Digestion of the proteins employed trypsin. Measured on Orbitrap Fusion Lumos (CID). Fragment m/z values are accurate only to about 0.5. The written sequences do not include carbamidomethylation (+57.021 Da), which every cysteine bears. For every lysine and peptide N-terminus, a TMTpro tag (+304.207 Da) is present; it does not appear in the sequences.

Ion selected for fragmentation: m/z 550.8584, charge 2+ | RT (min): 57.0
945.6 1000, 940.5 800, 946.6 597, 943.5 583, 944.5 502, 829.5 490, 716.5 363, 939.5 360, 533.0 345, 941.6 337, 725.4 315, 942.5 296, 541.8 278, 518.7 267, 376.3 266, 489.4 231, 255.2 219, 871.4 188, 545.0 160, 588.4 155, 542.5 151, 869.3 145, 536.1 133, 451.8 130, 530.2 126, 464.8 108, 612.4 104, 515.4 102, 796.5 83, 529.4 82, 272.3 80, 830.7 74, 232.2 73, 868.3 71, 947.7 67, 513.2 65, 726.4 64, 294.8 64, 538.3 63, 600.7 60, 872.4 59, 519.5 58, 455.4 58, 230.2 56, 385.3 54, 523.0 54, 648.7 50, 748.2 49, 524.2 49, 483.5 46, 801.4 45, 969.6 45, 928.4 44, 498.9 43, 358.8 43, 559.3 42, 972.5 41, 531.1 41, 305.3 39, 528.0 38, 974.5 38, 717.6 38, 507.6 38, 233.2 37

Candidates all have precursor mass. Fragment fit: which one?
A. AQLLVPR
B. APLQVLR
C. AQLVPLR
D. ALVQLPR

Answer: D, ALVQLPR.

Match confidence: 0.95
Peaks accounted for:
ion	m/z
y2-17	255.2
b1	376.3
y3	385.3
b2	489.4
parent-18^2+	541.8
b3	588.4
y5	612.4
b4	716.5
b4 M+1	717.6
y6	725.4
y6 M+1	726.4
b5	829.5
b5 M+1	830.7